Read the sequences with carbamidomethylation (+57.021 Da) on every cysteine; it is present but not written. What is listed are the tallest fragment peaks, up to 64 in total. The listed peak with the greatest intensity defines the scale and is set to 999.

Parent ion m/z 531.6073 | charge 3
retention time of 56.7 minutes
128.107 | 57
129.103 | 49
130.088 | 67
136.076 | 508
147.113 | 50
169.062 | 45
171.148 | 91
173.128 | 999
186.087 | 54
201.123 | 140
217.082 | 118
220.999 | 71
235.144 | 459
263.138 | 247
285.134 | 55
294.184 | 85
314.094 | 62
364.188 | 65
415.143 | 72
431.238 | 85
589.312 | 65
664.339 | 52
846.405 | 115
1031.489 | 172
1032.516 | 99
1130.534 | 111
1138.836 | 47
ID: SIYVVGQEQSAHFK
Estimated probability: 0.99
Formula: C72H109N19O22; Calculated monoisotopic mass: 1591.7995 Da; Precursor mass error: +0.4 ppm; Share of listed intensity explained: 80%; Bonds covered: 8 of 13; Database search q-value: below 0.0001; From protein: Arginine--tRNA ligase (argS, Q04I94); Protein positions: 327-340; Order not shown by the fragments: S1-I2, G6-Q7, E8-Q9, S10-A11
Peak labels: 147.113 -> y1, 294.184 -> y2, 431.238 -> y3, 589.312 -> y5, 846.405 -> y7, 1031.489 -> y9, 201.123 -> b2, 364.188 -> b3, 129.103 -> y1-18, 130.088 -> y1-17, 173.128 -> a2, 186.087 -> GQ internal, 235.144 -> YV-28 internal, 263.138 -> YV internal, 285.134 -> HF internal, 136.076 -> imm Y

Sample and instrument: The study covers Streptococcus pneumoniae TIGR4 and Streptococcus pneumoniae D39. Digestion was done with trypsin. For these measurements the instrument was Q Exactive HF.